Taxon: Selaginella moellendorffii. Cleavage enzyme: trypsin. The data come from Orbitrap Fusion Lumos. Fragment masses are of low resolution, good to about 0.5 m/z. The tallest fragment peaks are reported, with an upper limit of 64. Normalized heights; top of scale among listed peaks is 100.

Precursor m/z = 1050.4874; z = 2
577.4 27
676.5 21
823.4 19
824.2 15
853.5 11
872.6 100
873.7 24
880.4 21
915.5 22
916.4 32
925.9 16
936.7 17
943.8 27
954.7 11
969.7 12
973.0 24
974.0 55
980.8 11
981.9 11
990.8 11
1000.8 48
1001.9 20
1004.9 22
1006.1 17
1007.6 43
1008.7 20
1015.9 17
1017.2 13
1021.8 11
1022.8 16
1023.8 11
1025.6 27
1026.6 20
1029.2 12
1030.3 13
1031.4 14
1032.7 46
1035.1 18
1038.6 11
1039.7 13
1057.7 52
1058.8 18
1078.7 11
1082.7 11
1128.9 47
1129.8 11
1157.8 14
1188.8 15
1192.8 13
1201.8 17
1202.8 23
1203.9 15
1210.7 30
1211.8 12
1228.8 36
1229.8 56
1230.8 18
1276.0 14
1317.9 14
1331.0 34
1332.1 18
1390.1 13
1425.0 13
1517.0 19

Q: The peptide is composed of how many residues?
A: Peptide length = 20 residues.

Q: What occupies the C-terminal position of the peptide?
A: Arginine, R.

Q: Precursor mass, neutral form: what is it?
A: Taking the proton mass 1.00728 off the m/z and then multiplying by 2 gives 2098.960 Da.

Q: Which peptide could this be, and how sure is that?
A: SYFGEWTTAGGAPVVSEEGR [confident]

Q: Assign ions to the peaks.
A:
872.6 y8
1229.8 y13
1057.7 y11
1000.8 y10
1128.9 y12
1228.8 b12
1331.0 y14
1210.7 b12-H2O
577.4 y5
943.8 y9
1025.6 b9-H2O
873.7 y8 iso1
676.5 y6
1001.9 y10 iso1
1026.6 b9-H2O iso1
1517.0 y15
1332.1 y14 iso1
1230.8 y13 iso1
1058.8 y11 iso1
925.9 y18++
1157.8 b11
1039.7 y11-H2O
1425.0 b14
1129.8 y12 iso1
853.5 b7-H2O
954.7 b8-H2O
1082.7 b10-H2O

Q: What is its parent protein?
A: HP domain-containing protein (SELMODRAFT_235997, D8T3Y5), residues 337 to 356 (shared; other genes: 1).